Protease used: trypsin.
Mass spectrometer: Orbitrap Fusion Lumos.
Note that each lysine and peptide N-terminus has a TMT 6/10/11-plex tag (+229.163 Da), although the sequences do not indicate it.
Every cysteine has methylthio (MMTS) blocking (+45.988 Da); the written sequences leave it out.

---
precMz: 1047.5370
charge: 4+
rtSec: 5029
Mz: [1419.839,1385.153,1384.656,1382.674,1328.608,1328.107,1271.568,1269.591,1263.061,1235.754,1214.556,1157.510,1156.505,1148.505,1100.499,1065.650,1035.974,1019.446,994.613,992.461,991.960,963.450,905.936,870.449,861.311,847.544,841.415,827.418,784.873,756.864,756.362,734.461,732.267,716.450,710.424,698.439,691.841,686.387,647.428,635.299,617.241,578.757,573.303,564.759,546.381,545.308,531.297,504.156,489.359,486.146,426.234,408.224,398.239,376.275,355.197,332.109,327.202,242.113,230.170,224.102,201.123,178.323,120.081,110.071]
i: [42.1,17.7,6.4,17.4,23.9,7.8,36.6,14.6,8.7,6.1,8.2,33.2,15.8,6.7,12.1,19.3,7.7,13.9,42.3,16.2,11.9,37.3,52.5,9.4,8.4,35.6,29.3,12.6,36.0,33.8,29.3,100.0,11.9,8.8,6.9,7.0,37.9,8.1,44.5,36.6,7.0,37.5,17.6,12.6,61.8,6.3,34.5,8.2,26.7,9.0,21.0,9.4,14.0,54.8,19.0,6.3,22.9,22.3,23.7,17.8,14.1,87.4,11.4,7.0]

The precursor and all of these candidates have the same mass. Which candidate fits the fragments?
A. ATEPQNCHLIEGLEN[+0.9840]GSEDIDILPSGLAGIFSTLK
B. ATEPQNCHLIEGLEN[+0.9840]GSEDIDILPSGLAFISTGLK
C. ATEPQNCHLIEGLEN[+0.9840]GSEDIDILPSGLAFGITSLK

Choose B, ATEPQNCHLIEGLEN[+0.9840]GSEDIDILPSGLAFISTGLK.

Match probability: 98%
Peak identities: 110.071: immonium H, 120.081: immonium F, 201.123: int IS, 224.102: int PSG-H2O, 230.170: cleaved tag, 242.113: int PSG, 332.109: int SED, 355.197: int LPSG, 376.275: y1, 426.234: int PSGLA, 489.359: y2, 531.297: b3, 546.381: y3, 573.303: int PSGLAF, 578.757: b8++, 635.299: b9++, 647.428: y4, 691.841: b10++, 710.424: y12++, 716.450: y5-H2O, 734.461: y5, 756.362: b11++, 756.864: b11++ isotope, 784.873: b12++, 841.415: b13++, 847.544: y6, 870.449: b6, 905.936: b14++, 963.450: b15++, 991.960: b16++, 992.461: b16++ isotope, 994.613: y7, 1019.446: b7, 1065.650: y8, 1148.505: b19-H2O++, 1156.505: b8, 1157.510: b19++, 1235.754: y10, 1263.061: b21-NH3++, 1269.591: b9, 1271.568: b21++, 1328.107: b22++, 1328.608: b22++ isotope, 1382.674: b10, 1384.656: b23++, 1385.153: b23++ isotope, 1419.839: y12